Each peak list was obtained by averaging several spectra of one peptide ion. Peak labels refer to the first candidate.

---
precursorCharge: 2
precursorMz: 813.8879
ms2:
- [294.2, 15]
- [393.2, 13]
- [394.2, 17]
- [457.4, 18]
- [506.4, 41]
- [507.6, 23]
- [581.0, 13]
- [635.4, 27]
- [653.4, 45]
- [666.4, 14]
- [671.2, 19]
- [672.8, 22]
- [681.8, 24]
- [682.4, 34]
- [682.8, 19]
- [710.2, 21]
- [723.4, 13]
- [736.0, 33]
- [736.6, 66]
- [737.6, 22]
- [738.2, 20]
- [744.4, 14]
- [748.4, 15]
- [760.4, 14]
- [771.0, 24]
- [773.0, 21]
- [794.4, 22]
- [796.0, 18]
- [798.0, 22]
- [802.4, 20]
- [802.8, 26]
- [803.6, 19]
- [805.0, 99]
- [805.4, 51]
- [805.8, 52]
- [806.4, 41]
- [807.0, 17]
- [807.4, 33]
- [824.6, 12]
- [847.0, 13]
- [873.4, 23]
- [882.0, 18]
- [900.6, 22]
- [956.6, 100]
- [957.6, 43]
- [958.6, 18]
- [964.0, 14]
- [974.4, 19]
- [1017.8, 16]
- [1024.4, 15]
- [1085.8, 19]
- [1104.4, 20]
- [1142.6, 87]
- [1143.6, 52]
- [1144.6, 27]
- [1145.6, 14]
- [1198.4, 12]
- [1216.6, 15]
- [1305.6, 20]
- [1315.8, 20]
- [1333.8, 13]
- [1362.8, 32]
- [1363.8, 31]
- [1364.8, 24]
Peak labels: 393.2 [y(3) +VFK]; 506.4 [y(4) +I]; 635.4 [y(5) +E]; 736.6 [y(6) +T]; 956.6 [y(8) +GY]; 1142.6 [y(10) +GE]; 1305.6 [y(11) +Y]; 1362.8 [y(12) +G]; 681.8 [y(12)++]; 671.2 [b(6)]; 1333.8 [b(12)]; 873.4 [b(8)-H2O]; 974.4 [b(9)-H2O]; 1216.6 [b(11)-H2O]; 294.2 [y(2) or a(3)]; 653.4 [y(11)++ or b(6)-H2O]; 805.0 [p-H2O++]; 737.6 [y(6) isotope]; 957.6 [y(8) isotope]; 1143.6 [y(10) isotope]; 1363.8 [y(12) isotope]
Assignment: YTGYGEGYTEIVFK
Confidence: 0.99
Lower-ranked matches: none
Mods: none | Elemental formula: C77H107N15O24 | Matched intensity: 47% | Residues the ladder does not order: Y1-T2, G5-E6, G7-Y8, F13-K14

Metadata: Species of origin: Danio rerio. The peptide ions were fragmented by CID. Fragments were measured at unit resolution, so match them within 0.5 m/z.